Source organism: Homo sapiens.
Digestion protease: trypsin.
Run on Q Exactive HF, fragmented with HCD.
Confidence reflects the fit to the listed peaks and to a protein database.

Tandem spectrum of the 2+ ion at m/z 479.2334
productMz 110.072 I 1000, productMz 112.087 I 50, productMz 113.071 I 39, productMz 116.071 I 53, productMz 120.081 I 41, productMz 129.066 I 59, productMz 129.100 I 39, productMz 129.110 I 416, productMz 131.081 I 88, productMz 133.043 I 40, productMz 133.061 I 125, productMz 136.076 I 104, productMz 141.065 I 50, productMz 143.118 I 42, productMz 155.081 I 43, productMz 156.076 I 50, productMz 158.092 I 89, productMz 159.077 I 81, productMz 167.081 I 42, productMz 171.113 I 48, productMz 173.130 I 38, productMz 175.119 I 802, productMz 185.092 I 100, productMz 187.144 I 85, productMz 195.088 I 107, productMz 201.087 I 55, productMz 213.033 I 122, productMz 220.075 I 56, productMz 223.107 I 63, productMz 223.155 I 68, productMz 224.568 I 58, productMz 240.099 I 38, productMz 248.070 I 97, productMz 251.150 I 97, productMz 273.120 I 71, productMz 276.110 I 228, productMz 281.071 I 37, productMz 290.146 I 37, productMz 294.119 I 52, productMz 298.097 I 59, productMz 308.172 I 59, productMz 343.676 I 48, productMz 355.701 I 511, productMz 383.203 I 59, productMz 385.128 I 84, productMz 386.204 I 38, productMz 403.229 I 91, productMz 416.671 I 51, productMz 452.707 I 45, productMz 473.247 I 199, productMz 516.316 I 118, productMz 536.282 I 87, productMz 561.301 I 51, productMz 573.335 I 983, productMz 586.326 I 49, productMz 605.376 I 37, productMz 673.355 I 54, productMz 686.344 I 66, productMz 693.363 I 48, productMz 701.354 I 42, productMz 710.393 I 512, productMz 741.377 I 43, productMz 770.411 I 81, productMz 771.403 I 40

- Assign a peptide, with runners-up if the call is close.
  - SC[Carbamidomethyl]HGLLDR - 99%

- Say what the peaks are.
  110.072 [immonium H]; 112.087 [immonium R-NH3]; 133.043 [immonium C(cam)]; 143.118 [int GL-CO]; 158.092 [y1-NH3]; 171.113 [int GL]; 175.119 [y1]; 195.088 [int HG]; 220.075 [a2]; 248.070 [b2]; 273.120 [y2-NH3]; 290.146 [y2]; 298.097 [int C[Carbamidomethyl]H]; 308.172 [int HGL]; 355.701 [y6++]; 385.128 [b3]; 386.204 [y3-NH3]; 403.229 [y3]; 516.316 [y4]; 573.335 [y5]; 693.363 [y6-NH3]; 710.393 [y6]

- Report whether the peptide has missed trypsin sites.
  No missed cleavages.

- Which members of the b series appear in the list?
  b2 and b3.

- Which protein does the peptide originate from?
  Copine-6 (CPNE6, O95741), residues 27 to 34.

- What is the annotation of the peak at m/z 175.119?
  mz=175.119; ion=y1; description=the last residue (R), charge 1+